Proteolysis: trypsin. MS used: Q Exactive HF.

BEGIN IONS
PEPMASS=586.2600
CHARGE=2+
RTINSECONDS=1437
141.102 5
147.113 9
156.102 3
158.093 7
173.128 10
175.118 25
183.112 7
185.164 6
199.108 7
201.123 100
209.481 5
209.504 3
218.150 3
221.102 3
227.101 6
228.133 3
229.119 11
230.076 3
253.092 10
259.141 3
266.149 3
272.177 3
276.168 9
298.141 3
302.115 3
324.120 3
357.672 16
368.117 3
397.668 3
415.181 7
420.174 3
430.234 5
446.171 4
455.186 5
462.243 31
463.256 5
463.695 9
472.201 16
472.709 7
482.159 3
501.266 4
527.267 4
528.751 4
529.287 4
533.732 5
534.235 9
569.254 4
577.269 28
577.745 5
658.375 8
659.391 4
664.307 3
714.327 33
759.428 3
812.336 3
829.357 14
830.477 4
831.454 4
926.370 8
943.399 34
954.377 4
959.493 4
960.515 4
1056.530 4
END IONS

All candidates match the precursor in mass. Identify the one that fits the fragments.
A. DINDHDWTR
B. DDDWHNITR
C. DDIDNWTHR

Choose A, DINDHDWTR. The counts of b and y ions that match are 12 for A, 3 for B and 2 for C.

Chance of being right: 99%
Fragment assignments:
201.123 → a2
943.399 → y7
714.327 → y5
462.243 → y3
577.269 → y4
175.118 → y1
357.672 → y5 2+
472.201 → y7 2+
829.357 → y6
229.119 → b2
253.092 → internal DH
463.695 → y7-NH3 2+
276.168 → y2
926.370 → y7-NH3
415.181 → y6 2+
158.093 → y1-NH3
577.745 → precursor-NH3 2+
528.751 → y8 2+
228.133 → internal IN
368.117 → internal DHD
259.141 → y2-NH3
230.076 → internal ND
482.159 → internal NDHD
302.115 → internal DW
812.336 → y6-NH3